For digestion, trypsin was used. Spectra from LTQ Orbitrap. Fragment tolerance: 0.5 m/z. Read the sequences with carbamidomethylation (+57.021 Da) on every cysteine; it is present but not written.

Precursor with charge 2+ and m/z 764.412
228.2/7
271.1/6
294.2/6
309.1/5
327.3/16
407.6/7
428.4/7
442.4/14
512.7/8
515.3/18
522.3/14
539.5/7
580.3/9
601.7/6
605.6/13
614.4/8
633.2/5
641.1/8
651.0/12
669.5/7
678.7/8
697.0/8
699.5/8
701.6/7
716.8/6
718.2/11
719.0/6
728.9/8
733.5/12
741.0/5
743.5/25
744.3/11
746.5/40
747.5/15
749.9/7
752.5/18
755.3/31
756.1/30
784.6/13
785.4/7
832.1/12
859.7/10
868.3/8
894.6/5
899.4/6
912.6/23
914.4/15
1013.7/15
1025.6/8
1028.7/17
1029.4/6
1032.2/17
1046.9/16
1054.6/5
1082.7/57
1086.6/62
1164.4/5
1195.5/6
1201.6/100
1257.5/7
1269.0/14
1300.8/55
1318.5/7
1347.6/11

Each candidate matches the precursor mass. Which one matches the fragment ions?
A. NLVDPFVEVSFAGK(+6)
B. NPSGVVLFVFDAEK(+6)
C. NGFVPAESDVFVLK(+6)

A
The number of matched b and y ions is 17 for A, 0 for B and 6 for C.

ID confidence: confident, 99%
Identified fragments: 428.4 (y4); 515.3 (y5); 614.4 (y6); 743.5 (y7); 1086.6 (y10); 1201.6 (y11); 1300.8 (y12); 651.0 (y12^2); 228.2 (b2); 327.3 (b3); 442.4 (b4); 539.5 (b5); 914.4 (b8); 1013.7 (b9); 309.1 (b3-H2O); 522.3 (b5-NH3); 669.5 (b6-NH3); 1082.7 (b10-H2O); 755.3 (precursor-H2O^2); 744.3 (y7 isotope)